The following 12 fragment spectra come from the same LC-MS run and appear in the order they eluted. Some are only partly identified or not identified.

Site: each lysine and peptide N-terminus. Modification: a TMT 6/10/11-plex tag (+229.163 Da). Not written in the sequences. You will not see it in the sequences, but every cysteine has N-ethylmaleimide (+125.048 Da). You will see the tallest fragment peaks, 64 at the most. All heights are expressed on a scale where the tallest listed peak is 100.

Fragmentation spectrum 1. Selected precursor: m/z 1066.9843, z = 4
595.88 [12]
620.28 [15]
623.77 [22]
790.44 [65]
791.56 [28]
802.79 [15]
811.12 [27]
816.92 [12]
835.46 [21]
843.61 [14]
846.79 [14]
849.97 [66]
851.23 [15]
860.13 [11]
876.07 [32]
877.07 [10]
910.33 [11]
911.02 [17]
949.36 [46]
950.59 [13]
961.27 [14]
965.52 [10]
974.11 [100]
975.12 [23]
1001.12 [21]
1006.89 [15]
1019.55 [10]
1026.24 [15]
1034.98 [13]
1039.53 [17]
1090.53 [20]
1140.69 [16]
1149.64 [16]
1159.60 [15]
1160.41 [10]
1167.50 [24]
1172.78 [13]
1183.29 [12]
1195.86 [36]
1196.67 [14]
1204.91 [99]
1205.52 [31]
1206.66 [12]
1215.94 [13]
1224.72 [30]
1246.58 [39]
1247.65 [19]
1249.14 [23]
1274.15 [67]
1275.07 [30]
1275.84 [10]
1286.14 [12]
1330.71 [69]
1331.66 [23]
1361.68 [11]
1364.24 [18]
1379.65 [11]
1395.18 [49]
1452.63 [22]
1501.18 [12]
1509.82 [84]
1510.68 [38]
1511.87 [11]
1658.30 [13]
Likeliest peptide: SQNTNMSDSGCRDPVGDSQNVLENDPSINSQTQDTR selected as M+1 (strong)
Bond coverage: 12 of 35
Neutral mass: 4263.908 Da (M+1 peak)
Residues the ladder does not order: S1-D13, P14-V15, G16-Q19, V21-L22, S27-I28, S30-Q31, T32-R36
Peaks accounted for: y5 620.28, y7 835.46, y8 949.36, y10 1149.64, y11 1246.58, y11++ 623.77, y12 1361.68, y21++ 1159.60, b13++ 876.07, b15++ 974.11, b19++ 1167.50, b20++ 1224.72, b22++ 1330.71, b23++ 1395.18, b24++ 1452.63, b25++ 1509.82, b28++ 1658.30, b8-NH3 1090.53, b21++ or y34+++ 1274.15, y11 13C 1247.65

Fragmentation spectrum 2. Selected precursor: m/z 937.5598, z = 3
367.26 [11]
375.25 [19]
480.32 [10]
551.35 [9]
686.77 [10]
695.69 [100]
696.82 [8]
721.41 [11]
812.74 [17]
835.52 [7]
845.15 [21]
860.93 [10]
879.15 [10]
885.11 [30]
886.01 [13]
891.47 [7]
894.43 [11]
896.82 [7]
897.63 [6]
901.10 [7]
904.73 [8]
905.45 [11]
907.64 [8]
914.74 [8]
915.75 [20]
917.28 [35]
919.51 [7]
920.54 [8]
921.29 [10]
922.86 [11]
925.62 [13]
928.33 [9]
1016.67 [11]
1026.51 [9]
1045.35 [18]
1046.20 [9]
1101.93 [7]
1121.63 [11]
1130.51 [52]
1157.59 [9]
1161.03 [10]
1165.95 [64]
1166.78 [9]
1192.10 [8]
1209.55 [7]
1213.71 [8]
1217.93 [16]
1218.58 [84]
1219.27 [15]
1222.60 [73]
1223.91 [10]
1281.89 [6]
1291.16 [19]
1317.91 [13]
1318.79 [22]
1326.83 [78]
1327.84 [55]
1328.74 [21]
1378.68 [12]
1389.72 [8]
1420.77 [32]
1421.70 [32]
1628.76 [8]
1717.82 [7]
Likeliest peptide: HLAGLGLTEAIDKNKADLSR selected as M+1 (very strong)
Bond coverage: 11 of 19
Neutral mass: 2809.658 Da (M+1 peak)
Residues the ladder does not order: T8-E9, A10-D12, K13-A16, L18-R20
Peaks accounted for: y3 375.25, y8 1389.72, y8++ 695.69, y11++ 845.15, y14++ 1016.67, y15++ 1045.35, y16++ 1101.93, y17++ 1130.51, y18++ 1165.95, y19++ 1222.60, b1 367.26, b2 480.32, b3 551.35, b5 721.41, b7 891.47, b9 1121.63, b12 1420.77, b16++ 1161.03, b17++ 1218.58, b17+++ 812.74, b12 13C 1421.70

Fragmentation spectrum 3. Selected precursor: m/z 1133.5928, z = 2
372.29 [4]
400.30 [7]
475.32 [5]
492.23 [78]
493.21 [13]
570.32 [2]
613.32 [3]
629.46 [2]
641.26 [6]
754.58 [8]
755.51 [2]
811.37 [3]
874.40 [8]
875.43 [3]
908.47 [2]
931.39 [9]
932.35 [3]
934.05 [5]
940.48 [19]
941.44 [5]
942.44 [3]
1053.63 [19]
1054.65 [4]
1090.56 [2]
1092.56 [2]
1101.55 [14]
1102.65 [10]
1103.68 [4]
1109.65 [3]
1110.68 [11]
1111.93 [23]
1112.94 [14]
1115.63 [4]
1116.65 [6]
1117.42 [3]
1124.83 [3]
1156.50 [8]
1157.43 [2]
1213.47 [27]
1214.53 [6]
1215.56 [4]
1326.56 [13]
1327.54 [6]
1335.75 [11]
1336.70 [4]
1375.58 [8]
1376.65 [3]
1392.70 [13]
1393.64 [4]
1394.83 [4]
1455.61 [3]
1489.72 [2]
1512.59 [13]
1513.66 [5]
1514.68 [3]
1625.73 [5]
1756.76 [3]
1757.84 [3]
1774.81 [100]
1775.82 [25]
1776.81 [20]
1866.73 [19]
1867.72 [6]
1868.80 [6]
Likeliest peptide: GLP[Oxidation]GALGEIGPQGPP[Oxidation]GDP[Oxidation]GFR (moderate)
Neutral mass: 2265.171 Da
Peaks accounted for: y4 492.23, y8 874.40, y9 931.39, y11 1156.50, y12 1213.47, y13 1326.56, y14 1455.61, y15 1512.59, y16 1625.73, y19 1866.73, y19++ 934.05, b2 400.30, b4 570.32, b5 641.26, b6 754.58, b7 811.37, b8 940.48, b9 1053.63, b10 1110.68, b12 1335.75, b13 1392.70, b14 1489.72, b17 1774.81, y4-NH3 475.32, b10-H2O 1092.56, b13-NH3 1375.58, a2 372.29, a5 613.32, y4 13C 493.21, b6 13C 755.51, y8 13C 875.43, y9 13C 932.35, b8 13C 941.44, b9 13C 1054.65, y11 13C 1157.43, y12 13C 1214.53, y13 13C 1327.54, b12 13C 1336.70, b13-NH3 13C 1376.65, b13 13C 1393.64, y15 13C 1513.66, b17 13C 1775.82, y19 13C 1867.72

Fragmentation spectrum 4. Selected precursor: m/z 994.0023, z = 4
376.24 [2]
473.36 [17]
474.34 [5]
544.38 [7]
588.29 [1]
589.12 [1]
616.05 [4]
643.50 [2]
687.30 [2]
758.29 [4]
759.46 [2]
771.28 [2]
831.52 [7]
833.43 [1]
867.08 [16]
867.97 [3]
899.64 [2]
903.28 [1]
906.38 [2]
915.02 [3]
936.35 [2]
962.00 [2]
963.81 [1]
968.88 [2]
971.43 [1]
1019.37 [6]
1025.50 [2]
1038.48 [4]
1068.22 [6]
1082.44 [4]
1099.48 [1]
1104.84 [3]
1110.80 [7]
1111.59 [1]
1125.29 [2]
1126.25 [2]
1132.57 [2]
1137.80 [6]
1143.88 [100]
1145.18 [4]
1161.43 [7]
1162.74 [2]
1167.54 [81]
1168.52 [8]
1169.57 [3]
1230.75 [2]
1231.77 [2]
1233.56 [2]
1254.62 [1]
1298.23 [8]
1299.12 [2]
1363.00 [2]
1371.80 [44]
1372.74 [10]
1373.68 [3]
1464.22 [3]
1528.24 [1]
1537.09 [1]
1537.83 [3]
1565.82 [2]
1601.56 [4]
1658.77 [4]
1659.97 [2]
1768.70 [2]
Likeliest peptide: DAPWTSNSSEKAPDMSSSEEFPSFGAQVAPK selected as M+1 (very strong)
Bond coverage: 11 of 30
Neutral mass: 3971.980 Da (M+1 peak)
Residues the ladder does not order: D1-K11, P13-M15, S16-E19, P22-A26
Peaks accounted for: y1 376.24, y2 473.36, y3 544.38, y4 643.50, y10 1230.75, y10++ 616.05, b11++ 831.52, b12++ 867.08, b15++ 1038.48, b19++ 1233.56, b20++ 1298.23, b21++ 1371.80, b26++ 1601.56, b28+++ 1143.88, b29+++ 1167.54, y2 13C 474.34, y10 13C 1231.77

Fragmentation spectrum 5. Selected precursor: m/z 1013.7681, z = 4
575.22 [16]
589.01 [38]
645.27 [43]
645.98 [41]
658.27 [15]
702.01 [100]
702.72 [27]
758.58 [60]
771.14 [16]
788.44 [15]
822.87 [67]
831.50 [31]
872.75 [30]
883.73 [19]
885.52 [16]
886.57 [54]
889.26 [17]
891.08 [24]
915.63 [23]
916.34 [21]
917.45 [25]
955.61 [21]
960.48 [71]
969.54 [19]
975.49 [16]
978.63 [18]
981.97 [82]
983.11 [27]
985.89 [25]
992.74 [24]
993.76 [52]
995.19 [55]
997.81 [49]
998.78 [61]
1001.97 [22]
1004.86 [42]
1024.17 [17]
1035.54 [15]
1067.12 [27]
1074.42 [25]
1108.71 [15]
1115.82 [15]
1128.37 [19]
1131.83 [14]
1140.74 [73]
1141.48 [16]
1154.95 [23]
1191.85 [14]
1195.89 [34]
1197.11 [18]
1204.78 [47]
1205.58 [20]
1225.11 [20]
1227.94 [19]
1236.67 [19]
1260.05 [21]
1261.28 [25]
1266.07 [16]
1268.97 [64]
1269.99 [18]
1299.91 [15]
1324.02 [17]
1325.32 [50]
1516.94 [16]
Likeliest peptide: KLEMSELLLQQFSSQSSAAGGNEQLQHAM[Oxidation]EER selected as M+1 (strong)
Bond coverage: 10 of 31
Neutral mass: 4051.043 Da (M+1 peak)
Residues the ladder does not order: K1-E6, S13-S16, S17-L25, H27-R32
Peaks accounted for: y6 788.44, y7 916.34, y16++ 872.75, y20++ 1067.12, y21++ 1140.74, y22++ 1204.78, y24++ 1325.32, b6++ 589.01, b7++ 645.27, b8++ 702.01, b9++ 758.58, b10++ 822.87, b11++ 886.57, b16++ 1154.95, b4 or b12++ 960.48, y23++ or b19++ 1268.97

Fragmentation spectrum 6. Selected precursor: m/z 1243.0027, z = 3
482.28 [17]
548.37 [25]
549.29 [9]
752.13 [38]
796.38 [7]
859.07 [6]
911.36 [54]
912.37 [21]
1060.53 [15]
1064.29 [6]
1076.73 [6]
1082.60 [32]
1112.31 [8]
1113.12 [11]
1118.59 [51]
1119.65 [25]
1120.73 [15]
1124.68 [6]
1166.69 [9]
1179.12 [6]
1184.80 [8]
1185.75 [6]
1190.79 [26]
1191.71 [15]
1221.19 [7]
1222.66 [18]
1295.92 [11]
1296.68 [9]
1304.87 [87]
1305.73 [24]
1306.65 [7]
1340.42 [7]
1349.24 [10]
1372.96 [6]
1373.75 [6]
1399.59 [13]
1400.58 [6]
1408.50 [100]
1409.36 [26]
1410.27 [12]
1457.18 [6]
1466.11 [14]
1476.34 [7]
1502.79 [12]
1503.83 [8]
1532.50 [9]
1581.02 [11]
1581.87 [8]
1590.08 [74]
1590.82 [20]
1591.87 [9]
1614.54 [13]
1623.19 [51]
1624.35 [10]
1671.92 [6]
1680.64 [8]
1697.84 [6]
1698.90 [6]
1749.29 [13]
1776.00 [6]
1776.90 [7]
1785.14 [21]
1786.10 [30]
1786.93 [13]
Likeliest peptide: HDNAEDAWNLKQEVDRLDASAILDTAK selected as M+1 (strong)
Bond coverage: 13 of 26
Neutral mass: 3725.986 Da (M+1 peak)
Residues the ladder does not order: N3-E5, W8-N9, L10-E13, V14-D15, L17-D18, S20-L23, T25-K27
Peaks accounted for: y3 548.37, y9 1118.59, y12 1502.79, y12++ 752.13, y14++ 859.07, y18++ 1222.66, y20++ 1372.96, y21++ 1408.50, y22++ 1466.11, y25++ 1623.19, y25+++ 1082.60, y26++ 1680.64, b2 482.28, b5 796.38, b6 911.36, b16++ 1190.79, b18++ 1304.87, b19++ 1340.42, b23++ 1532.50, b24++ 1590.08, b24+++ 1060.53, b18-H2O++ 1295.92, b24-H2O++ 1581.02, y3 13C 549.29, b6 13C 912.37, y9 13C 1119.65, y12 13C 1503.83

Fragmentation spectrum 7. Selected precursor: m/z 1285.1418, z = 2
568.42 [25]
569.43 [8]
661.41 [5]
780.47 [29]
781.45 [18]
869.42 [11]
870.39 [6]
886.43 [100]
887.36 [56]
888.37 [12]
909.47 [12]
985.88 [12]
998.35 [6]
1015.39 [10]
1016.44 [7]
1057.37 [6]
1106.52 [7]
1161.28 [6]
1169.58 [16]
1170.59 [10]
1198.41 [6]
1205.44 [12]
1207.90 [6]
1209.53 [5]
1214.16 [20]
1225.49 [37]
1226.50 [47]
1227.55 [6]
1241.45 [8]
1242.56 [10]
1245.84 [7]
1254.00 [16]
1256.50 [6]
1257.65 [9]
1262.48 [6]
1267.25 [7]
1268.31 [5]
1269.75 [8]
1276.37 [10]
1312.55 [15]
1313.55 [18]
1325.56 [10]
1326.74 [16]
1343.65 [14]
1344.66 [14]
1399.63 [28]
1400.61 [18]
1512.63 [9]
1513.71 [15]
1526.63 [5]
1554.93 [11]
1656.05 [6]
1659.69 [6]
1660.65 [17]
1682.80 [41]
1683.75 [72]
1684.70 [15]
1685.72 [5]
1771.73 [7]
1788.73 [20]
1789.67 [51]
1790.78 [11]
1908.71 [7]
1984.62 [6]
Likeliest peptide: QPLPDEFLSSPLEPGACNGSR selected as M+1 (moderate) or QPLPDEFLSSPLEPGACN[Deamidated]GSR (very weak)
Neutral mass: 2568.269 Da (M+1 peak)
Peaks accounted for for the first candidate: y5 661.41, y8 886.43, y9 1015.39, y11 1225.49, y12 1312.55, y13 1399.63, y14 1512.63, y15 1659.69, y16 1788.73, y19++ 1057.37, y20++ 1106.52, b3 568.42, b5 780.47, b6 909.47, b8 1169.58, b9 1256.50, b10 1343.65, b13 1682.80, y8-NH3 869.42, y9-NH3 998.35, y16-NH3 1771.73, b10-H2O 1325.56, b10-NH3 1326.74, parent-NH3++ 1276.37, b3 13C 569.43, b5 13C 781.45, y8-NH3 13C 870.39, y8 13C 887.36, y9 13C 1016.44, b8 13C 1170.59, b10 13C 1344.66, y13 13C 1400.61

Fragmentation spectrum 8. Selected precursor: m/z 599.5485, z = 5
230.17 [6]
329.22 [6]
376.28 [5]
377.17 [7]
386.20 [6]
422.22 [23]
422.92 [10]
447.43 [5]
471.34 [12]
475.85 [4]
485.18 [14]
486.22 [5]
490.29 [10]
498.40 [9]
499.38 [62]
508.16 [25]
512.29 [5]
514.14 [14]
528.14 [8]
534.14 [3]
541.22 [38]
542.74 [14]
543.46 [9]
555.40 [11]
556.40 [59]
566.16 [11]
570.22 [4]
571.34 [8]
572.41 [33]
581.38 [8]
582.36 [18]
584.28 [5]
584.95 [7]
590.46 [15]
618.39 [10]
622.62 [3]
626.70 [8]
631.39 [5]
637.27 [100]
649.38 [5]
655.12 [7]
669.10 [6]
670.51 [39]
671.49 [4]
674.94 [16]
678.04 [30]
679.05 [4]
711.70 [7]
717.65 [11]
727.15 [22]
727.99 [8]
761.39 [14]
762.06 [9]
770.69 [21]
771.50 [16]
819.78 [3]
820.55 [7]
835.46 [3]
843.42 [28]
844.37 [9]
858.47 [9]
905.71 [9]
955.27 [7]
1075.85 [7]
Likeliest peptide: LKPEQLGDISVGNVLQPGAGAIMAR selected as M+1 (moderate) or LKPEQLGDISVGN[Deamidated]VLQPGAGAIMAR (very weak)
Neutral mass: 2992.706 Da (M+1 peak)
Peaks accounted for for the first candidate: y3 377.17, y4 490.29, y6 618.39, y9 843.42, y9++ 422.22, y11++ 542.74, y13++ 649.38, y14++ 678.04, b5++ 528.14, b8++ 670.51, b9++ 727.15, b13++ 905.71, b14++ 955.27, b16++ 1075.85, b10++ or y16++ 770.69, y9 13C 844.37

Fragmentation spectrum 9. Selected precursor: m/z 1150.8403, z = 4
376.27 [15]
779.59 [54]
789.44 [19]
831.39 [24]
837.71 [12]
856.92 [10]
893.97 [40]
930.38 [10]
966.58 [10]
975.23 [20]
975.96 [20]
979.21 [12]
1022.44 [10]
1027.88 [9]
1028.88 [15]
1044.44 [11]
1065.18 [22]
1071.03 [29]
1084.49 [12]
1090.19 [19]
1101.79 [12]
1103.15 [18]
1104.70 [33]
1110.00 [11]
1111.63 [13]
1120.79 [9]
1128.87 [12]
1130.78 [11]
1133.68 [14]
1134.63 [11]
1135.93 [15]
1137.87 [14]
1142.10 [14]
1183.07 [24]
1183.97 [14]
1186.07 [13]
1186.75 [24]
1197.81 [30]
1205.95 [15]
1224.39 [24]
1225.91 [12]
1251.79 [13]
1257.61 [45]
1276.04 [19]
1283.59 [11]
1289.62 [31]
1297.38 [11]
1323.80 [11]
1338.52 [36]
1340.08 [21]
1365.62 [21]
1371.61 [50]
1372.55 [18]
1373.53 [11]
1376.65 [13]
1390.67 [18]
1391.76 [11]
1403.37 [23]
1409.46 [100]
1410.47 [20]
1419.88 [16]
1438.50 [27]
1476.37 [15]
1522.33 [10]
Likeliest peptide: AADEVAEGKLN[Deamidated]DHFPLVVWQTGSGTQTNMNVNEVISNR (strong)
Bond coverage: 15 of 37
Neutral mass: 4599.332 Da
Residues the ladder does not order: A1-N11, D12-F14, P15-V17, T21-Q26, N28-M29, N32-E33, S36-N37
Peaks accounted for: y3 376.27, y7 831.39, y8 930.38, y9 1044.44, y11 1289.62, y12 1390.67, y27++ 1522.33, b11++ 779.59, b14++ 979.21, b17++ 1133.68, b18++ 1183.07, b19++ 1276.04, b20++ 1340.08, b20+++ 893.97, b27+++ 1104.70, b31+++ 1257.61, b33+++ 1338.52, b34+++ 1371.61, b35+++ 1409.46, b37+++ 1476.37, y12 13C 1391.76

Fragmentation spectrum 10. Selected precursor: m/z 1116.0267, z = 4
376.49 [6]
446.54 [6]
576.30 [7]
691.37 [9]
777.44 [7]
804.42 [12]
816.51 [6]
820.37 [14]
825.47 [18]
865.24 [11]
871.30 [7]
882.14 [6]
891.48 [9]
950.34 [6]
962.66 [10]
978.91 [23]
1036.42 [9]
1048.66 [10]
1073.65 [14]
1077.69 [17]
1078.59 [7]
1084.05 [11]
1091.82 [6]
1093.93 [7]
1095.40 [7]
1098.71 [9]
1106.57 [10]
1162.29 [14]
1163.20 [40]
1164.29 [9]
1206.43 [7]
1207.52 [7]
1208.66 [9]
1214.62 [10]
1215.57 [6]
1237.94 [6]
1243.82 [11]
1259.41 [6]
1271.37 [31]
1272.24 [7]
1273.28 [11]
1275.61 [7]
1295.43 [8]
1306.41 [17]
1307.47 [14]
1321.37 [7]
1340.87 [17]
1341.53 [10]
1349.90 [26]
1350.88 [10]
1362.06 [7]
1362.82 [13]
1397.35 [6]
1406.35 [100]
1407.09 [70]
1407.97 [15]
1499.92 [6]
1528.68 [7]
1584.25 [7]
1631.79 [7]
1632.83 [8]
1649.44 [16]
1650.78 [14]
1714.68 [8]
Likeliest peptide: LEDQMQEDREEGSFTEGLSEASLPSGLMEGSAEDAEK selected as M+1 (moderate) or LEDQMQ[Deamidated]EDREEGSFTEGLSEASLPSGLMEGSAEDAEK (very weak) or LEDQ[Deamidated]MQEDREEGSFTEGLSEASLPSGLMEGSAEDAEK (very weak)
Neutral mass: 4460.078 Da (M+1 peak)
Peaks accounted for for the first candidate: y3 576.30, y4 691.37, y5 820.37, y6 891.48, y6++ 446.54, y10 1295.43, y14++ 825.47, y15++ 882.14, b14++ 962.66, b16++ 1077.69, b21++ 1306.41, b22++ 1349.90, b23++ 1406.35, y14-H2O 1631.79, b23-H2O++ 1397.35

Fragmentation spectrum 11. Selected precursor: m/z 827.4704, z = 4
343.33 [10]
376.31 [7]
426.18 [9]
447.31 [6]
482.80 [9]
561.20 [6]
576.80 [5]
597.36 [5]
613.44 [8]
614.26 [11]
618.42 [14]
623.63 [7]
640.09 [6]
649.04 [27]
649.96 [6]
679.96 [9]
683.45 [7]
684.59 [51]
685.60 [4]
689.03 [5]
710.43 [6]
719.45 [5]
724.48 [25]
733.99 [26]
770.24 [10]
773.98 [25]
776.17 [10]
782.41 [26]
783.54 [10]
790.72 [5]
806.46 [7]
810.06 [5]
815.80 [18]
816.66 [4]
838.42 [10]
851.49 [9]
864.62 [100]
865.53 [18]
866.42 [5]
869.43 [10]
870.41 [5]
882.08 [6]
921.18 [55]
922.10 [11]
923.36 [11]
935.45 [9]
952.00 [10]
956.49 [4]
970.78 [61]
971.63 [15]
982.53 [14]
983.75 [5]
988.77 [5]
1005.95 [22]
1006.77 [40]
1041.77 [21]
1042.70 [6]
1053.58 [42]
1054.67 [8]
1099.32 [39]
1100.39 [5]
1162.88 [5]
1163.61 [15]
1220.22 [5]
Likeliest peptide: IPENVSLQDAAVLPVSYGTAILAVDHRAR selected as M+2 (moderate)
Neutral mass: 3305.852 Da (M+2 peak)
Peaks accounted for: b1 343.33, b4 683.45, b5 782.41, b6 869.43, b7 982.53, b10++ 649.04, b11++ 684.59, b12++ 733.99, b6-H2O 851.49, b5 13C 783.54, b6 13C 870.41

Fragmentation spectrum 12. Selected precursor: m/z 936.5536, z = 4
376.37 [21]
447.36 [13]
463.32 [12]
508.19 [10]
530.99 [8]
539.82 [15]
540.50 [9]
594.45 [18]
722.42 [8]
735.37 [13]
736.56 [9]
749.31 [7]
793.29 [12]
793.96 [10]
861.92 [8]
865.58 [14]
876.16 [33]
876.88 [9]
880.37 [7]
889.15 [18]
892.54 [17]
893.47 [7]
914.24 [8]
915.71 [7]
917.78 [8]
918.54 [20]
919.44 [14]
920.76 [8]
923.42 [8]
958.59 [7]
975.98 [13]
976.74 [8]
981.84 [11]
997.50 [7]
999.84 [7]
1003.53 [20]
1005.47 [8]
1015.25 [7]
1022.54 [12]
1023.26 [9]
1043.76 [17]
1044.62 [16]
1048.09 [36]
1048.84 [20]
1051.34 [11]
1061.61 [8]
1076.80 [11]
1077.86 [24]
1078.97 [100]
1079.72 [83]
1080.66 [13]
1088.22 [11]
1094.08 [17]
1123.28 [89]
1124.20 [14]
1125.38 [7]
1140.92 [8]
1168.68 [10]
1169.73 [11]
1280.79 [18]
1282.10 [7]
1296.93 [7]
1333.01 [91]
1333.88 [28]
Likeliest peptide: SNLVISDPIPGAKPLPVPPELAPFVGSQSK selected as M+1 (strong)
Bond coverage: 8 of 29
Neutral mass: 3742.185 Da (M+1 peak)
Residues the ladder does not order: S1-D7, P8-I9, P10-K13, P14-V17, P18-A22, P23-V25, G26-Q28
Peaks accounted for: y1 376.37, y2 463.32, y5 735.37, y8++ 539.82, b7 958.59, b9 1168.68, b13++ 876.16, b17++ 1078.97, b22++ 1333.01

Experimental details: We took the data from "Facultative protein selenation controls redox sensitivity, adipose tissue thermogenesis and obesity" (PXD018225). This sample is of Mus musculus origin. Digestion: trypsin. Note that the data were acquired on LTQ Orbitrap Velos with CID fragmentation. Fragment tolerance: 0.5 m/z.